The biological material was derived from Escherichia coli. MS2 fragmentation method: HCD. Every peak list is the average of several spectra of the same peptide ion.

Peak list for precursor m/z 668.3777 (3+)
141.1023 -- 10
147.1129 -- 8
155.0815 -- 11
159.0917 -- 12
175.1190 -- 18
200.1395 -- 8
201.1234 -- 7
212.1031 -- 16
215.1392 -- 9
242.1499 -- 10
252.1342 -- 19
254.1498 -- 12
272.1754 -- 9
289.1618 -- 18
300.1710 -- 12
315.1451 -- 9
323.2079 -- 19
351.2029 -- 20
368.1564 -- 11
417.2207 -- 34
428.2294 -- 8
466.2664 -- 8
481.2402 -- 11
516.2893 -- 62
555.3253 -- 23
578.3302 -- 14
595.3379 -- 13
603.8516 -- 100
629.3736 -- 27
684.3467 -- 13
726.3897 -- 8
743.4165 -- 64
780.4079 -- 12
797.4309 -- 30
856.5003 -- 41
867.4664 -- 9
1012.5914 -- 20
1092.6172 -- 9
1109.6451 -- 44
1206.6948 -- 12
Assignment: LWQQAGLPPGVLNLVQGGR
Est. probability: 0.99
Next best: n/a
Modified residues: none
Molecular formula: C91H147N27O24
Intensity explained: 86%
Bonds covered: 13 of 18
Protein: N-succinylglutamate 5-semialdehyde dehydrogenase (astD, P76217)
Position in protein: 183-201
Residues whose order the peaks leave open: L1-W2, Q4-G6, G10-V11
Ions assigned: y1 at 175.1190; y3 at 289.1618; y4 at 417.2207; y5 at 516.2893; y6 at 629.3736; y7 at 743.4165; y8 at 856.5003; y10 at 1012.5914; y11 at 1109.6451; y11(2+) at 555.3253; y12 at 1206.6948; y12(2+) at 603.8516; b2 at 300.1710; b3 at 428.2294; b6 at 684.3467; b7 at 797.4309; y7-NH3 at 726.3897; y11-NH3 at 1092.6172; y12-NH3(2+) at 595.3379; b7-NH3 at 780.4079; a2 at 272.1754; internal PG at 155.0815; internal AGL at 242.1499; internal PPG at 252.1342; internal PGV at 254.1498; internal WQ at 315.1451; internal PPGV at 351.2029; internal PPGVLN at 578.3302; W immonium at 159.0917